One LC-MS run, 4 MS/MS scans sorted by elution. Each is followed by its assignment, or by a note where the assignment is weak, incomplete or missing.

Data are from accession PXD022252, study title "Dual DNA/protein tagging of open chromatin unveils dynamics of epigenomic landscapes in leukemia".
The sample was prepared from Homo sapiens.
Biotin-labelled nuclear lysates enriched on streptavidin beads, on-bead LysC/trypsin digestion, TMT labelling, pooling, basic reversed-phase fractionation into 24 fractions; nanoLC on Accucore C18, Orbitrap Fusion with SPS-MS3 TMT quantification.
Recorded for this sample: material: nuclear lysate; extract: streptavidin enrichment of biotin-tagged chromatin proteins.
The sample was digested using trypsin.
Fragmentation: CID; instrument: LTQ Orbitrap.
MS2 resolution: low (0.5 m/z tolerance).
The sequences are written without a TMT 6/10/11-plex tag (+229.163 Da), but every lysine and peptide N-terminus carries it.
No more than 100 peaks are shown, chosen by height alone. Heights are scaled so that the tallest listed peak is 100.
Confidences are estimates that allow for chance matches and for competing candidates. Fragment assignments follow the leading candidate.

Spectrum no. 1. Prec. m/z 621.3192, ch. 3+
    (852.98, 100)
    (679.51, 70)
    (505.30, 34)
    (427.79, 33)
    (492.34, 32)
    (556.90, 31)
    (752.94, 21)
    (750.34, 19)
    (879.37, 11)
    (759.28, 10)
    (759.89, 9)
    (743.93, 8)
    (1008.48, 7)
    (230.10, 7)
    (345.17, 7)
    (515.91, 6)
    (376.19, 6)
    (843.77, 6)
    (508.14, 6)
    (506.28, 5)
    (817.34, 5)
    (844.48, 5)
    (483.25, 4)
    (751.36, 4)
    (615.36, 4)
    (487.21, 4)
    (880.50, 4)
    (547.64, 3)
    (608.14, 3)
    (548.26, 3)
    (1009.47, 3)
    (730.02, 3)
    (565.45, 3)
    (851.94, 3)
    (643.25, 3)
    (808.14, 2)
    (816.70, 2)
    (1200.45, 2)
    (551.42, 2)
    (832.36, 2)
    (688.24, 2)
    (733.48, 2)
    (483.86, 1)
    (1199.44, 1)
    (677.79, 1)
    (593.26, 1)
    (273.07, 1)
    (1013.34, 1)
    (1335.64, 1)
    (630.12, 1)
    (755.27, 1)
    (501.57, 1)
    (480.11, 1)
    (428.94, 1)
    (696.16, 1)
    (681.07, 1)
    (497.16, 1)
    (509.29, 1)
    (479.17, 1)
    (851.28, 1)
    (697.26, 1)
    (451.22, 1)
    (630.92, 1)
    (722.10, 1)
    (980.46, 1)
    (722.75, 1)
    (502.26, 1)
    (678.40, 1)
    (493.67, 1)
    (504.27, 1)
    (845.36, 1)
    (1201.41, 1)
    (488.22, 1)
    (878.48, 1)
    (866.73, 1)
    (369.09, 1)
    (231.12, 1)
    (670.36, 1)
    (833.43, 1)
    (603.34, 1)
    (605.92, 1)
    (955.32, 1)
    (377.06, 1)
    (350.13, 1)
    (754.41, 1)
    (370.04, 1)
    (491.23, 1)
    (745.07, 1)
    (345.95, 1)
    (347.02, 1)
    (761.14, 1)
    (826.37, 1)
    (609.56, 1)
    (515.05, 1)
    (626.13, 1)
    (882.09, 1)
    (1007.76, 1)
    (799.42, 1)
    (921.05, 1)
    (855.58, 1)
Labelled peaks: 376.19 (y1+) | 505.30 (y2+) | 492.34 (y6++) | 556.90 (y7++) | 759.28 (y10++) | 345.17 (b1+) | 508.14 (b2+) | 750.34 (b4+) | 879.37 (b5+) | 515.91 (b6++) | 565.45 (b7++) | 679.51 (b9++) | 743.93 (b10++) | 487.21 (y2-H2O+) | 483.25 (y6-H2O++) | 615.36 (p-H2O+++) | 377.06 (y1+ isotope) | 488.22 (y2-H2O+ isotope) | 506.28 (y2+ isotope) | 509.29 (b2+ isotope) | 751.36 (b4+ isotope) | 880.50 (b5+ isotope)
Suggested sequence: DYIEEEVIDEK + a sodium ion in place of a proton (+21.982 Da) (site open)
ID confidence: 0.90
Close rivals: nothing close

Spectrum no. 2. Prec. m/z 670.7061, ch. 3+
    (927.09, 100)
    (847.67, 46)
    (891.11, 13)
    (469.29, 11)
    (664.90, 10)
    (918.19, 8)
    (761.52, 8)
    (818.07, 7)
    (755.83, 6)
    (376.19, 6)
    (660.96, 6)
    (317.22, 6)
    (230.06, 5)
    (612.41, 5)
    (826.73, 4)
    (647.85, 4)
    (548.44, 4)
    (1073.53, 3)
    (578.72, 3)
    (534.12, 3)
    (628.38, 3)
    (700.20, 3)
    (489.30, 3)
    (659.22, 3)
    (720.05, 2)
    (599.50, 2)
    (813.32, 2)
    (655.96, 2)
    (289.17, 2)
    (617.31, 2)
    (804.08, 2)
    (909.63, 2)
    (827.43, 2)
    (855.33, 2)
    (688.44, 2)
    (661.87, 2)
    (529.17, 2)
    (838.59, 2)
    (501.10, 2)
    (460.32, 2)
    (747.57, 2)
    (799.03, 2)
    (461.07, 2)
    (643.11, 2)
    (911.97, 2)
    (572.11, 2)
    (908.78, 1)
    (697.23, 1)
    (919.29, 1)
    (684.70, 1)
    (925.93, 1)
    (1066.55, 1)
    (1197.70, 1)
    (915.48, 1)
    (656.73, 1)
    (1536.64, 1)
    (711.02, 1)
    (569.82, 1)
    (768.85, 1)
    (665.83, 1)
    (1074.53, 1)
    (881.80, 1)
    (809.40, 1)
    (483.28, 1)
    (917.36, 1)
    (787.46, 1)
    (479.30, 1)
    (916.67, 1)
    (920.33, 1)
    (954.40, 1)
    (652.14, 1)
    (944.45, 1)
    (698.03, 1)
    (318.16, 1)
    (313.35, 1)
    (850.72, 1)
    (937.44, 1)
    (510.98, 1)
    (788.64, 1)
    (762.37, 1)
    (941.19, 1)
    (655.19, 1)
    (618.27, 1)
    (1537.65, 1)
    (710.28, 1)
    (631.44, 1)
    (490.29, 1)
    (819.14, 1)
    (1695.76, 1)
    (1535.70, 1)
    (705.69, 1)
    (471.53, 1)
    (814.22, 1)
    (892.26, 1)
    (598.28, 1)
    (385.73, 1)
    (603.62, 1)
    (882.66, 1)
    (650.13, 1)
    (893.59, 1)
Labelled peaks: -
Suggested sequence: unassigned

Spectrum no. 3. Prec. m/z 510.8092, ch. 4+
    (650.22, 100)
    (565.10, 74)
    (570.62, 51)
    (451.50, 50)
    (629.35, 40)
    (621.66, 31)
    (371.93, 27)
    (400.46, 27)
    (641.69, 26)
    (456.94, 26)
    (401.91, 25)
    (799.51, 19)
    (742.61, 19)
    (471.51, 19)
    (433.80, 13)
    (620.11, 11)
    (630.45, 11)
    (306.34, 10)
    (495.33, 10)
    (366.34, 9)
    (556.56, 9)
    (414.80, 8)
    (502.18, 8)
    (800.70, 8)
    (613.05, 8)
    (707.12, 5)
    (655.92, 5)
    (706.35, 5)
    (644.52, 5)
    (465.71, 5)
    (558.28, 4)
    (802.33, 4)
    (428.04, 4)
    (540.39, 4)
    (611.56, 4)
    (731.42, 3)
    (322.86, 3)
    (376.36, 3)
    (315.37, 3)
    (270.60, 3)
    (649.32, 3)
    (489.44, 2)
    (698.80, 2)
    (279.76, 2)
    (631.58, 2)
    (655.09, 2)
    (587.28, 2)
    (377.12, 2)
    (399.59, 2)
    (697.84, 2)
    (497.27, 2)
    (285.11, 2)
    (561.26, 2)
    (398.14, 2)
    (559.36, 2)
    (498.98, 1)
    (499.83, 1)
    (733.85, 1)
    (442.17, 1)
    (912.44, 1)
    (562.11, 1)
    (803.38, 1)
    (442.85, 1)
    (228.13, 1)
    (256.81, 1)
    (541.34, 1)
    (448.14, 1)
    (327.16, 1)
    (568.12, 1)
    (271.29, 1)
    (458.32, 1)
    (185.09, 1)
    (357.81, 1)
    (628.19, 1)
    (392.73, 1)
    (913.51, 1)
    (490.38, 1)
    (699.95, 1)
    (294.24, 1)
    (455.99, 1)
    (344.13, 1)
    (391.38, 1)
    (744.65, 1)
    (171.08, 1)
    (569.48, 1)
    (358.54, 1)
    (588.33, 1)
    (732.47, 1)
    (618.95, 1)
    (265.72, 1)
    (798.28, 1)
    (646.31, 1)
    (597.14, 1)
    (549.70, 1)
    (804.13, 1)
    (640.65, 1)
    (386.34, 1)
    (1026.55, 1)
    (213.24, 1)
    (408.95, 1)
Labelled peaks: 376.36 (y1+) | 587.28 (y4+) | 644.52 (y5+) | 322.86 (y5++) | 731.42 (y6+) | 366.34 (y6++) | 802.33 (y7+) | 401.91 (y7++) | 451.50 (y8++) | 565.10 (y10++) | 621.66 (y11++) | 650.22 (y12++) | 706.35 (y13++) | 558.28 (b3+) | 629.35 (b4+) | 742.61 (b5+) | 371.93 (b5++) | 799.51 (b6+) | 400.46 (b6++) | 456.94 (b7++) | 570.62 (b9++) | 620.11 (b10++) | 540.39 (b3-H2O+) | 541.34 (b3-H2O+ isotope) | 559.36 (b3+ isotope) | 588.33 (y4+ isotope) | 630.45 (b4+ isotope) | 732.47 (y6+ isotope) | 800.70 (b6+ isotope) | 803.38 (y7+ isotope)
Suggested sequence: NLTALGLNLVASGGT(-h2o)AK
ID confidence: 0.85
Close rivals: nothing close

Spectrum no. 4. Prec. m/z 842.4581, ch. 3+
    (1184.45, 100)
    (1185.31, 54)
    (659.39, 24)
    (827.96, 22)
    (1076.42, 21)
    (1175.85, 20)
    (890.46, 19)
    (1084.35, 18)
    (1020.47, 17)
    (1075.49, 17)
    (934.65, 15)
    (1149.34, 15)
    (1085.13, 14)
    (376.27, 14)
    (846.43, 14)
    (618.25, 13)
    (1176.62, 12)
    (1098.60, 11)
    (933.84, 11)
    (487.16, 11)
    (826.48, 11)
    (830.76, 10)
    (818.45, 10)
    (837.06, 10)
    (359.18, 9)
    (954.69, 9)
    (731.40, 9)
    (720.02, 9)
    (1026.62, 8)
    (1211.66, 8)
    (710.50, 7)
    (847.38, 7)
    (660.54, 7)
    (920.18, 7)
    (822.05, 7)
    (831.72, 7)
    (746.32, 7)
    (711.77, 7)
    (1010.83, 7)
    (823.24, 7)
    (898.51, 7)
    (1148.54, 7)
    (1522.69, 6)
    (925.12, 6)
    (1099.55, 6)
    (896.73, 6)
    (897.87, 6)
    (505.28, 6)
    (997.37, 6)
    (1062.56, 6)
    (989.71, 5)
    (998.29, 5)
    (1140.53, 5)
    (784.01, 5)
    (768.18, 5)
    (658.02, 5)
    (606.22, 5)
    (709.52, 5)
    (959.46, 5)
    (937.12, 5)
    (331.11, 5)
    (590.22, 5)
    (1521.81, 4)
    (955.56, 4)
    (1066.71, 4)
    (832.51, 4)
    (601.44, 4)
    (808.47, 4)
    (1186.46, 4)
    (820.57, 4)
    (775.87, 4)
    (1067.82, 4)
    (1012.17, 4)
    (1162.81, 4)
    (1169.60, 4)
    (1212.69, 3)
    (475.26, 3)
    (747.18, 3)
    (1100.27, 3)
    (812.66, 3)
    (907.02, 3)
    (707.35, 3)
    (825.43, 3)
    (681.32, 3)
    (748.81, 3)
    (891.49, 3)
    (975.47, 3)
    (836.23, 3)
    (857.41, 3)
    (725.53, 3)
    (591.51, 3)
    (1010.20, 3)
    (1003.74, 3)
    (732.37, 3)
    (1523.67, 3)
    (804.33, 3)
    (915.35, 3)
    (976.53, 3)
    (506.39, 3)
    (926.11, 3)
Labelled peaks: -
Suggested sequence: not identified